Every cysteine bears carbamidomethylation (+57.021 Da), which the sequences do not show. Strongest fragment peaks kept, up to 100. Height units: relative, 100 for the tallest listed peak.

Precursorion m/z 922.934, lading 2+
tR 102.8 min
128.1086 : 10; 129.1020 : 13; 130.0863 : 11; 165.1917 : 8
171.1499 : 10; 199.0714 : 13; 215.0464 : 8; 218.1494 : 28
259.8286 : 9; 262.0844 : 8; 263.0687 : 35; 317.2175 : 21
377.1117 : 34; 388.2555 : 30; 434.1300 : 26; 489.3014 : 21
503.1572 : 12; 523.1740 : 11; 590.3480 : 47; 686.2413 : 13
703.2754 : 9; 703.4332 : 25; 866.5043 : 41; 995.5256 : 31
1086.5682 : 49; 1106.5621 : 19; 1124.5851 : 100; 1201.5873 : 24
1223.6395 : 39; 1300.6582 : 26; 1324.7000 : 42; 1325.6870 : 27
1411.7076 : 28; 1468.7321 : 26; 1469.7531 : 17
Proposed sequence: M[+15.9949]DNGSTVEEYITTAVAK, 99%
Matched intensity: 75% | Bonds covered: 14 of 16 | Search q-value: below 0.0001 | Source protein: Elongation factor Ts (tsf, A0ABM5LWE4) | Position in protein: 115-131 | Species: Bacillus atrophaeus | Observed mass: 1843.853 Da | Residues whose order the peaks leave open: M1-D2, A16-K17
Labelled peaks:
129.10  y1-H2O
130.09  y1-NH3
199.07  b2-CH4SO
218.15  y2
263.07  b2
317.22  y3
377.11  b3
388.26  y4
434.13  b4
489.30  y5
503.16  b5-H2O
590.35  y6
703.28  b7-H2O
703.43  y7
866.50  y8
995.53  y9
1106.56  y10-H2O
1124.59  y10
1223.64  y11
1324.70  y12
1411.71  y13
1468.73  y14

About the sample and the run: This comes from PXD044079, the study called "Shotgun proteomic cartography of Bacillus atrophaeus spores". The sample was prepared from Bacillus atrophaeus ATCC 9372. Spore proteins briefly migrated on SDS-PAGE, excised as a single band, trypsin digested, and analysed by LC-MS/MS on a Q Exactive HF. Sample details: strain: ATCC 9372; material: spores; extract: SDS-PAGE single band, trypsin digest. Proteolysis was carried out with trypsin. Analysis was carried out on Q Exactive HF.